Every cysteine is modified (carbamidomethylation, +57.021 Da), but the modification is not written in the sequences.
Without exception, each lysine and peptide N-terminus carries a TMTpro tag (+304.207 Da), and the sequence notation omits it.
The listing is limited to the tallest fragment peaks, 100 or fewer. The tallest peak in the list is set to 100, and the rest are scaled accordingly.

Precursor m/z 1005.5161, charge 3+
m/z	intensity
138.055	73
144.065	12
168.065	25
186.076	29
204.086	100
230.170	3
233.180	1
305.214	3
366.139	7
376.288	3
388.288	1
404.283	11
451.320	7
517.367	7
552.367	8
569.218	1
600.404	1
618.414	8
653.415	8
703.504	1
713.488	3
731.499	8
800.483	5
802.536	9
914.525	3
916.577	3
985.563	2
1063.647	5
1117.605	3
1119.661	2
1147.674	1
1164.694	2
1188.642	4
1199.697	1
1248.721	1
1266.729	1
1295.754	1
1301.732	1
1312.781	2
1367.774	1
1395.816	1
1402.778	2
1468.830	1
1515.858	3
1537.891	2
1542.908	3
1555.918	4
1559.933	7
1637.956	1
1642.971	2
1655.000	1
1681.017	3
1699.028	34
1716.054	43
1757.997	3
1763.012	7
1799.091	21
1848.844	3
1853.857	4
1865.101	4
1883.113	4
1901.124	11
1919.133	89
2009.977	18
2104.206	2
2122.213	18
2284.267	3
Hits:
#1 VLTLAN[+1298.4760]FTTK 90%
Elemental formula: C117[13C]14H218N18[15N]4O56
Calculated monoisotopic mass: 3013.5238 Da
Precursor mass error: +0.9 ppm
Intensity explained: 76%
Backbone bonds with an ion: 9 of 9
From protein: Thy-1 membrane glycoprotein (Thy1, P01830)
Residues: 88-97
Protein's organism: Rattus norvegicus
Stretches of unproven order: none
Annotated peaks: y1 +K = 451.320, y2 +T = 552.367, y3 +T = 653.415, y4 +F = 800.483, y5 +N = 914.525, y6 +A = 985.563, y8 +TL = 1199.697, y9 +L = 1312.781, b1 +V = 404.283, b2 +L = 517.367, b3 +T = 618.414, b4 +L = 731.499, b5 +A = 802.536, b6 +N = 916.577, b7 +F = 1063.647, b8 +T = 1164.694, y9-NH3 = 1295.754, b3-H2O = 600.404, b4-H2O = 713.488, b8-NH3 = 1147.674, b9-NH3 = 1248.721, a1 = 376.288, a4 = 703.504, HexNAc fragment oxonium = 138.055, HexNAc fragment oxonium = 144.065, HexNAc-2H2O oxonium = 168.065, HexNAc-H2O oxonium = 186.076, HexNAc oxonium = 204.086, HexHexNAc oxonium = 366.139, Y0 = 1716.054, Y1 = 1919.133, Y2 = 2122.213, Y3 = 2284.267, whole tag = 305.214

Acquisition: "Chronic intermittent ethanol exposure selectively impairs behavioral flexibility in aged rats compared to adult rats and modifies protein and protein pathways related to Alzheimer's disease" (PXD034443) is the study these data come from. The analysed material came from Rattus norvegicus. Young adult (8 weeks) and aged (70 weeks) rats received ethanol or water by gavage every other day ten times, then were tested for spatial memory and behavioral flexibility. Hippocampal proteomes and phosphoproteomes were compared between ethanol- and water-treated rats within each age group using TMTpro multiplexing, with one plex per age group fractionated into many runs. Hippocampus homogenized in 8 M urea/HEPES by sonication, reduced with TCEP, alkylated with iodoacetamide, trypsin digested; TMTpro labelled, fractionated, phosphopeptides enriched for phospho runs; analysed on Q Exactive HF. Sample details: material: hippocampus; time: young adult (8 weeks old at start); tmt mix: ethanol gavage and water gavage rats; fraction: 20. Digestion of the proteins employed trypsin. The instrument was Q Exactive HF.